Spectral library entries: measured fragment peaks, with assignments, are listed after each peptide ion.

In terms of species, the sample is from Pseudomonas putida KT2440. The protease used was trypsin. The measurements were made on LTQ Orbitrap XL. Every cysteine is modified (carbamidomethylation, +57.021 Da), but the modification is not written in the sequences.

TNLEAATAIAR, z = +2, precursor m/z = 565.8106
84.0812 9
86.0968 100 imm. L/I
110.0716 9
129.1021 33
141.1019 9
169.0966 34
175.1189 4 y1
185.1651 8
216.0972 93 b2
240.1339 55
311.1715 47 b3-18
329.1819 4 b3
531.3217 8 y5
602.3643 29 y6
673.3989 63 y7
802.4413 57 y8
820.4733 15
915.5242 29 y9
Conf.: 0.99